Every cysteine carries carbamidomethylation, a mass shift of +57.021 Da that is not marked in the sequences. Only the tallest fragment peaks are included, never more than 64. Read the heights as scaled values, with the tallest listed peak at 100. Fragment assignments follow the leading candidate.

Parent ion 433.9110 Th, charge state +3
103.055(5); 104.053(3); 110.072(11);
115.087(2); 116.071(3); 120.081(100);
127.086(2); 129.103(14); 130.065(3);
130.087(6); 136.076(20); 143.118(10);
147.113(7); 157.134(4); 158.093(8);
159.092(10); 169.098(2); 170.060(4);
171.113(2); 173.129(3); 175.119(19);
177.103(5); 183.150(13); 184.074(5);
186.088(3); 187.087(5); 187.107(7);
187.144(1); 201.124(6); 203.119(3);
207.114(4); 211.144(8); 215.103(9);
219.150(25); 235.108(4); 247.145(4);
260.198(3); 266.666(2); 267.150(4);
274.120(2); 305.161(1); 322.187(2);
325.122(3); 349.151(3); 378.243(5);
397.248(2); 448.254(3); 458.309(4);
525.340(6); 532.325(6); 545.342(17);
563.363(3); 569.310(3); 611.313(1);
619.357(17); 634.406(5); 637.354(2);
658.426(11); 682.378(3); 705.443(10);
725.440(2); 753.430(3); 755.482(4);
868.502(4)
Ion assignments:
ion	m/z
y1	175.119
y4	563.363
y5	634.406
y6	705.443
y7	868.502
b2	247.145
y1-NH3	158.093
a2	219.150
NA internal	186.088
AY-CO internal	207.114
AY internal	235.108
NAY internal	349.151
immonium F	120.081
immonium Y	136.076
Best candidate: FVNAYAAFLKR
P(correct): 99%
PTMs: none; Chemical formula: C63H94N16O14; Matched intensity: 45%; Cleavages seen: 6 of 10; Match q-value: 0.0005; From protein: 40S ribosomal protein S19 (NCU07826, Q7SBD8); Protein positions: 15-25; Species: Neurospora crassa; Observed mass: 1298.711 Da; Order taken from the database: F1-V2, N3-A4, F8-K10

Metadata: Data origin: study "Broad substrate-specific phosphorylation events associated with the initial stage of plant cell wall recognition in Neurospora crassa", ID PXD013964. The sample was prepared from Neurospora crassa. The proteins underwent trypsin digestion. For these measurements the instrument was Q Exactive.